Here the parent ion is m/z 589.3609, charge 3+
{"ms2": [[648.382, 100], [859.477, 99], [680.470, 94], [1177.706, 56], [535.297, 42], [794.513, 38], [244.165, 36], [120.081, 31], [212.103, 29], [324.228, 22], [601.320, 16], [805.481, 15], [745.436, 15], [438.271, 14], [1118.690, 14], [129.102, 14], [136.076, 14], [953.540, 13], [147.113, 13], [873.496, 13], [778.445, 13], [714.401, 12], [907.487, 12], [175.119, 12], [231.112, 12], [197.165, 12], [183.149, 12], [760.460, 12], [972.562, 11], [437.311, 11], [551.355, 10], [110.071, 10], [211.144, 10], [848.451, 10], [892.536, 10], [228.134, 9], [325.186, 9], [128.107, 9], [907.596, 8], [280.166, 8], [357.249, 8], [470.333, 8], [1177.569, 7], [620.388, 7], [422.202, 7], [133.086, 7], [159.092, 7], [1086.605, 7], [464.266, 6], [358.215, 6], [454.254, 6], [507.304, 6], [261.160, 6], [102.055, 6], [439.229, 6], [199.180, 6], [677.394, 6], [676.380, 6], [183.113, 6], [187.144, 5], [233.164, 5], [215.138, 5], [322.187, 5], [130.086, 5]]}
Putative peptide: IAHGGVLPNINPILLPK (99%)
Calculated monoisotopic mass: 1765.0614 Da | Cleavages seen: 11 of 16 | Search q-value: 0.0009 | Measured neutral mass: 1765.061 Da | Peptide ends: one end was not made by the enzyme
Fragment matches: 110.071 [H immonium]; 129.102 [y1-H2O]; 130.086 [y1-NH3]; 147.113 [y1]; 183.149 [int LP-CO]; 211.144 [int LP]; 212.103 [int PN]; 228.134 [int NI]; 244.165 [y2]; 322.187 [b3]; 324.228 [int PIL]; 325.186 [int LPN]; 357.249 [y3]; 437.311 [int PILL]; 438.271 [int LPNI]; 439.229 [int PNIN]; 470.333 [y4]; 507.304 [a6]; 535.297 [b6]; 620.388 [a7]; 648.382 [b7]; 680.470 [y6]; 745.436 [b8]; 794.513 [y7]; 859.477 [b9]; 907.596 [y8]; 972.562 [b10]; 1086.605 [b11]; 1118.690 [y10]

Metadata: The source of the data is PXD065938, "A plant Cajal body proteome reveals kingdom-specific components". Source species: Nicotiana benthamiana. Recorded for this sample: material: leaf nuclear fractions and isolated Cajal bodies; extract: fluorescence-activated sorted nuclei and particles, crosslink reversed; method: label-free, Orbitrap Exploris 480, top20 HCD; pooled peak list. The sample was digested using trypsin. Peaks come from MaxQuant's processed lists, in which most multiply charged fragments are given as 1+.